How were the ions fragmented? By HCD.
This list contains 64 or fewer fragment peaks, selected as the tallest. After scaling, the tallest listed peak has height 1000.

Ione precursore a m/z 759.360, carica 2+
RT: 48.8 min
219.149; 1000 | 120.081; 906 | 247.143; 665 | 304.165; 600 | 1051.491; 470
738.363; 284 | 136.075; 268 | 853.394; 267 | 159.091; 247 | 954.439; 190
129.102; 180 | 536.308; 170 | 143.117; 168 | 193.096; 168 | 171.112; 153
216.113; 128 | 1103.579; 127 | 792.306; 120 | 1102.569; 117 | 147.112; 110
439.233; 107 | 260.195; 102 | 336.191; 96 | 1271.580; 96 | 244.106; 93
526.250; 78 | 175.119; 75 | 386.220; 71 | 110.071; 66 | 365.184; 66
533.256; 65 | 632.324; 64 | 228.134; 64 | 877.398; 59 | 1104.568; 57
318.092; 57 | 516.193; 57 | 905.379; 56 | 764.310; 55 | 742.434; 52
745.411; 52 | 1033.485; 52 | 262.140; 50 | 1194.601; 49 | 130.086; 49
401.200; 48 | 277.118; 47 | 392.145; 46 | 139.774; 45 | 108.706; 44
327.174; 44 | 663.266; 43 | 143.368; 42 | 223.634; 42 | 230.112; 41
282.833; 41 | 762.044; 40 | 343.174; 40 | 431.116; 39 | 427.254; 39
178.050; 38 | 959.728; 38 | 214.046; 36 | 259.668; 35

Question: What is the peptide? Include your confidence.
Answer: FVGYPTN[Deamidated]SDFELK
Est. probability: 0.99

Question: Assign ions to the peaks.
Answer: 120.081 imm(F), 129.102 y1-H2O, 130.086 y1-NH3, 136.075 imm(Y), 147.112 y1, 219.149 a2, 247.143 b2, 260.195 y2, 277.118 internal-FE, 304.165 b3, 318.092 internal-N[Deamidated]SD, 392.145 internal-DFE, 516.193 internal-PTN[Deamidated]SD, 526.250 y9 2+, 536.308 y4, 738.363 y6, 853.394 y7, 954.439 y8, 1033.485 y9-H2O, 1051.491 y9, 1271.580 y11